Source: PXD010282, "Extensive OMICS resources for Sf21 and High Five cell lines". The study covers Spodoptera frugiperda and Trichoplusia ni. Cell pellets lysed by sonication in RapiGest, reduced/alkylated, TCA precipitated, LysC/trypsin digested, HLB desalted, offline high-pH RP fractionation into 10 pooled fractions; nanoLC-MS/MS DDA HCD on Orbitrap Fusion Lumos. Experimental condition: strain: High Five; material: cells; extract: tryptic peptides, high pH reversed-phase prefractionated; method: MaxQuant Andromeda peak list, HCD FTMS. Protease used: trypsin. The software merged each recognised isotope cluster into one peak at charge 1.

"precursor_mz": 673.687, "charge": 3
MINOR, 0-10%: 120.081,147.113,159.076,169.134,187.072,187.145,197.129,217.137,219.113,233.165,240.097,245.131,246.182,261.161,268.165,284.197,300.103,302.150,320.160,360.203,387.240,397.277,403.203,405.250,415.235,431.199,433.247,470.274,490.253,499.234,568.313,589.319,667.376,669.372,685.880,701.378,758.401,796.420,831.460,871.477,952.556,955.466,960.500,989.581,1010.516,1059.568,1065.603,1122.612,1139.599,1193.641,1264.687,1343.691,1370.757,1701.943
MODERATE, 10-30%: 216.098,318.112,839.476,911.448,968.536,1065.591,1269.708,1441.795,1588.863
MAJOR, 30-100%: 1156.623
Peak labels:
y1 +K	147.113
y2 +V	246.182
y4 +ED	490.253
y5 +V	589.319
y7 +NK	831.460
y10 +PVE	1156.623
y11 +L	1269.708
y12 +T	1370.757
y12(2+)	685.880
y13 +A	1441.795
y14 +F	1588.863
y15 +L	1701.943
b2 +AD	187.072
b3 +M	318.112
b4 +L	431.199
y10-NH3	1139.599
b3-H2O	300.103
a2	159.076
a4	403.203
int. PV-CO	169.134
int. PV	197.129
int. ML-CO	217.137
int. FA	219.113
int. LF-CO	233.165
int. ML	245.131
int. LF	261.161
int. FAT-H2O	302.150
int. FAT	320.160
int. LFAT	433.247
int. PVENK	568.313
int. PVENKV	667.376
imm(F)	120.081
Call: ADMLFATLPVENKVEDVK (99%)
PTMs: none
Molecular formula: C90H147N21O29S
Monoisotopic mass: 2018.0394 Da
Residues whose order the peaks leave open: A1-D2, P9-E11, N12-K13, E15-D16